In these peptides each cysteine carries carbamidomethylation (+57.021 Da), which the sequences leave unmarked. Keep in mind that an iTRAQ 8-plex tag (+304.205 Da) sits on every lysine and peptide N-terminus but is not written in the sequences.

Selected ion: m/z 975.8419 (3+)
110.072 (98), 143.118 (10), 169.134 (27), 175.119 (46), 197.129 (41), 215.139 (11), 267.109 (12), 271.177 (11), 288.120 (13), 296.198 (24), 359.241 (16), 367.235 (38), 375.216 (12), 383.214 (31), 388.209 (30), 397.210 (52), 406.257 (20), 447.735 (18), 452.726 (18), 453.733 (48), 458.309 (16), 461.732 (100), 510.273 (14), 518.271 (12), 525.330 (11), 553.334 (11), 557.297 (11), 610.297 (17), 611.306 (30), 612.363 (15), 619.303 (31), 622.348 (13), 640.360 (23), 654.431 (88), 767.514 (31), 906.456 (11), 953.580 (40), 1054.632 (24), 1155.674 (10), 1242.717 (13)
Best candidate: TFSH[Oxidation]ELSDFGLESTTGEIPVVAIR
Estimated confidence: 0.70
Fragment annotation:
ion	m/z
y1 +R	175.119
y3 +AI	359.241
y4 +V	458.309
y6 +PV	654.431
y7 +I	767.514
y9 +GE	953.580
y10 +T	1054.632
y11 +T	1155.674
y12 +S	1242.717
b1 +T	406.257
b2 +F	553.334
b3 +S	640.360
b4(2+) +H[Oxidation]	397.210
b5(2+) +E	461.732
b6(2+) +L	518.271
b8(2+) +SD	619.303
y2-NH3	271.177
b3-H2O	622.348
b4-H2O(2+)	388.209
b5-H2O(2+)	452.726
b8-H2O(2+)	610.297
a2	525.330
a3	612.363
internal PV-CO	169.134
internal PV	197.129
internal TGE	288.120
internal PVV	296.198
internal PVVA	367.235
imm. H	110.072

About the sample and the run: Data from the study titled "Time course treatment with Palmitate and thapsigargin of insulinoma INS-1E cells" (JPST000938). Biological source: Rattus rattus. The sample: material: INS-1E insulinoma cells; strain: INS-1E. The sample was digested using trypsin. MS2 spectra: HCD, acquired on LTQ Orbitrap Velos.